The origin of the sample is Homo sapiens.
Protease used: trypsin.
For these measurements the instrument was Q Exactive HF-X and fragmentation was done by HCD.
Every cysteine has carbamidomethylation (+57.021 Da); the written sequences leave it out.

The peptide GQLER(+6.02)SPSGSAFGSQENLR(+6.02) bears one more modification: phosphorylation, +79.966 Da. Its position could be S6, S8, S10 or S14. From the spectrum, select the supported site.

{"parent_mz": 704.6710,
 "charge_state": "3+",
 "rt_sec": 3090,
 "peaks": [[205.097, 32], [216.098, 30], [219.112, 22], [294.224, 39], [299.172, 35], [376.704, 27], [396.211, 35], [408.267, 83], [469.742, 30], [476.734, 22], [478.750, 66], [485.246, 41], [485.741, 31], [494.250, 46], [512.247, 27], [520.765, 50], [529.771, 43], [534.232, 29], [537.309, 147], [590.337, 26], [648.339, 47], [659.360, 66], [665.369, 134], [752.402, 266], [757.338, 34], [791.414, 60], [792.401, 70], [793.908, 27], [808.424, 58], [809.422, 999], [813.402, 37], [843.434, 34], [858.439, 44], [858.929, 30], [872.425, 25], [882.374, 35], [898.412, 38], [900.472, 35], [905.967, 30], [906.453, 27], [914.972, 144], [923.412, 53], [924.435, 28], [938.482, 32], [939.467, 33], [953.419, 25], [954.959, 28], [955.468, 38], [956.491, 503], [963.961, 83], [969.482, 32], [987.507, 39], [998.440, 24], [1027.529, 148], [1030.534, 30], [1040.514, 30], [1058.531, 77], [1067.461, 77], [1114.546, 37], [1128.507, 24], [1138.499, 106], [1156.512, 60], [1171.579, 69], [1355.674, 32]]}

S6 is the site: GQLER(+6.02)S(+79.97)PSGSAFGSQENLR(+6.02). Take b6 at 757.338 and y13 at 1355.674: this evidence fits S6 and not S8. With the modification on S6 there is a fit to b6 at 757.338, y11 at 1171.579 and y13 at 1355.674; with it on S10 there is not. The ion evidence from y6 at 752.402, y7 at 809.422 and y8 at 956.491 matches a modified S6 and not a modification on S14.

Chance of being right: 99%
Annotation:
y7 809.422
y8 956.491
y6 752.402
y9 1027.529
y4 537.309
y17-H3PO4 2+ 914.972
y5 665.369
b11-H2O 1138.499
y17 2+ 963.961
y3 408.267
b10-H2O 1067.461
b11-H3PO4 1058.531
y7-NH3 792.401
y11 1171.579
b6-H3PO4 659.360
y8 2+ 478.750
y7-H2O 791.414
b11 1156.512
b8-H2O 923.412
y5-NH3 648.339
b10-H3PO4 2+ 494.250
y16-H3PO4 2+ 858.439
b11-H3PO4 2+ 529.771
y2 294.224
y16-H2O 2+ 898.412
y17-H2O 2+ 13C 955.468
b9-H3PO4 900.472
y7-H2O 2+ 396.211
b3 299.172
b6 757.338
y8-NH3 939.467
y8-H2O 938.482
y13 1355.674
int FG 205.097
int SQ 216.098
y8-H2O 2+ 469.742
b10-H2O 2+ 534.232
y17-H2O 2+ 954.959
y6 2+ 376.704
y15-H3PO4 2+ 793.908
b5 590.337
b9 998.440
int AF 219.112